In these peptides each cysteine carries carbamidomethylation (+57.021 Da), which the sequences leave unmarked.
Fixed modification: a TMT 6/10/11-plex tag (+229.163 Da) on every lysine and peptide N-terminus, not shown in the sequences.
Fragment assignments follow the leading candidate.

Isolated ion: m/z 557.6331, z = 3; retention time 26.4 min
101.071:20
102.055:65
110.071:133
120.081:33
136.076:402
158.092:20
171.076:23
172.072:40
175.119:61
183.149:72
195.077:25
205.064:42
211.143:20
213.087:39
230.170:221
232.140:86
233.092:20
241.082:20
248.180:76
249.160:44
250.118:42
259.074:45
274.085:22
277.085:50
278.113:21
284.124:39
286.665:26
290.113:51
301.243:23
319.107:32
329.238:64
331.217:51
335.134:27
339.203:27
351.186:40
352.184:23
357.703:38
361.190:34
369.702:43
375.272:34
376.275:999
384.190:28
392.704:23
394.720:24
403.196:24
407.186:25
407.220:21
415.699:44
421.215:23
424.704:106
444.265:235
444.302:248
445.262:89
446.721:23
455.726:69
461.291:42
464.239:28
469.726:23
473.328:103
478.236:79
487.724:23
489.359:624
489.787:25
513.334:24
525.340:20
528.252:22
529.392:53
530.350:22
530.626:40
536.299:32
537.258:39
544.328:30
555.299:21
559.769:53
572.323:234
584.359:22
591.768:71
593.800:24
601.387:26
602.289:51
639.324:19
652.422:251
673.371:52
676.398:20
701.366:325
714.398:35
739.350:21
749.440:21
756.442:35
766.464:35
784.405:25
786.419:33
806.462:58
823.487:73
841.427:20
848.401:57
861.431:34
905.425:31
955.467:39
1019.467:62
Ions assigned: {"101.071": "imm. Q", "102.055": "imm. E", "136.076": "imm. Y", "172.072": "GN internal", "205.064": "M(+15.99)G internal", "230.170": "whole tag", "250.118": "NY-CO internal", "259.074": "EM(+15.99)-H2O internal", "277.085": "EM(+15.99) internal", "278.113": "NY internal", "301.243": "a1", "319.107": "M(+15.99)GN internal", "329.238": "b1", "335.134": "GNY internal", "376.275": "y1", "444.265": "b2", "489.359": "y2", "536.299": "parent-CH4SO+++", "544.328": "a3", "555.299": "b3-NH3", "572.323": "b3", "652.422": "y3", "673.371": "a4", "701.366": "b4", "749.440": "y4-NH3", "766.464": "y4", "784.405": "b5-CH4SO", "806.462": "y5-NH3", "823.487": "y5", "841.427": "b6-CH4SO", "848.401": "b5", "905.425": "b6", "955.467": "b7-CH4SO", "1019.467": "b7"}
Leading candidate: VDQEM(+15.99)GNYLK
P(correct): 99%
PTMs: oxidation on M5
Chemical formula: C67[13C]8H121N15[15N]2O23S
Calculated monoisotopic mass: 1669.8751 Da
Error: +1.4 ppm
Matched intensity: 60%
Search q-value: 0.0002
From protein: Hemerythrin (DQK91_08710, A0A6P1ZJ82)
Protein positions: 122-131
Taxon: Oceanidesulfovibrio marinus

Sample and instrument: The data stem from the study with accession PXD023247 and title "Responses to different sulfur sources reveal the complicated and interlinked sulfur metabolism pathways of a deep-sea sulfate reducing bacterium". The material is from Oceanidesulfovibrio marinus. Sample details: run type: fraction series; strain: CS1; material: cells. enzyme=trypsin. Data were collected with HCD fragmentation on Q Exactive Plus.